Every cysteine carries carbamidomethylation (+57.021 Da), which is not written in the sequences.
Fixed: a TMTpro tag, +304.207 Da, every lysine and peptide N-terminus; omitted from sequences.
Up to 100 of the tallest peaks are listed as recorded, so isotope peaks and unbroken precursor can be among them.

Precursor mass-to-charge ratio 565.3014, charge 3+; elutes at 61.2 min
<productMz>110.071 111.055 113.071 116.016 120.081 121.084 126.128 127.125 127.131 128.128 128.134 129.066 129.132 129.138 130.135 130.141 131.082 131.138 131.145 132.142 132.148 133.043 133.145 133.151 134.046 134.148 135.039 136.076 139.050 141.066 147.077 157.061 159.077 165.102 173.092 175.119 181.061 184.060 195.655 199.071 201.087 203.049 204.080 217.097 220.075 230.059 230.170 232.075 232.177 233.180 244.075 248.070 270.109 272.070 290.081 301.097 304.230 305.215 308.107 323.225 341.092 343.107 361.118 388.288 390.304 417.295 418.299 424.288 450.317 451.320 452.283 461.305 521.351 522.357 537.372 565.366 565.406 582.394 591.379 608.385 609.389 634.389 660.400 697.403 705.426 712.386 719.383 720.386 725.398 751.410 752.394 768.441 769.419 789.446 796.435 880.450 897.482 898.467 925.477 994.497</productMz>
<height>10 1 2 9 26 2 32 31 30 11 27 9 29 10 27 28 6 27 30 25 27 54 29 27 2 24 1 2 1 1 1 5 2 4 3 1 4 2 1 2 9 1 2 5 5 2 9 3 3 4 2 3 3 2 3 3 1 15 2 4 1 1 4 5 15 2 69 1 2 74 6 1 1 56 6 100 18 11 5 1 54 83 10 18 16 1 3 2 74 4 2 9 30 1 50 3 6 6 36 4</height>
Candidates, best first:
  IFCAECSAK, 99%
Modified residues: only the fixed ones | Elemental formula: C61[13C]14H122N14[15N]4O21S2 | Theoretical neutral mass: 1692.8824 Da | Mass error: -0.0 ppm | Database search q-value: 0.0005 | Neutral mass: 1692.882 Da
Labelled peaks: 451.320: y1, 522.357: y2, 609.389: y3, 769.419: y4, 898.467: y5, 418.299: b1, 725.398: b3, 796.435: b4, 925.477: b5, 591.379: y3-H2O, 751.410: y4-H2O, 752.394: y4-NH3, 880.450: y5-H2O, 390.304: a1, 537.372: a2, 697.403: a3, 768.441: a4, 897.482: a5, 131.082: SA-CO internal, 141.066: SA-H2O internal, 159.077: SA internal, 173.092: AE-CO internal, 201.087: AE internal, 204.080: CA-CO internal, 220.075: CS-CO internal, 230.059: CS-H2O internal, 232.075: CA internal, 248.070: CS internal, 272.070: EC-H2O internal, 290.081: EC internal, 308.107: FC internal, 343.107: CAE-H2O internal, 361.118: CAE internal, 120.081: imm(F), 133.043: imm(C(cam)), 305.215: cleaved tag, 126.128: reporter ion, 127.125: reporter ion, 127.131: reporter ion, 128.128: reporter ion, 128.134: reporter ion, 129.132: reporter ion, 129.138: reporter ion, 130.135: reporter ion, 130.141: reporter ion, 131.138: reporter ion, 131.145: reporter ion, 132.142: reporter ion, 132.148: reporter ion, 133.145: reporter ion, 133.151: reporter ion, 134.148: reporter ion, 121.084: imm(F)+i, 134.046: imm(C(cam))+i

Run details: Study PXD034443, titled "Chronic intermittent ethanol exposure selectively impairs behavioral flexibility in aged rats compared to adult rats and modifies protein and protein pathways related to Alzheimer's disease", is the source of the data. This sample is of Rattus norvegicus origin. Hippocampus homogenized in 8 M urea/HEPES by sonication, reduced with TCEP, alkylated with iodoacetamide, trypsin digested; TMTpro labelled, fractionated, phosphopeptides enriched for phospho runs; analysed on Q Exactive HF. Experimental condition: material: hippocampus; time: young adult (8 weeks old at start); tmt mix: ethanol gavage and water gavage rats; fraction: 11. Digestion protease: trypsin. The instrument was Q Exactive HF.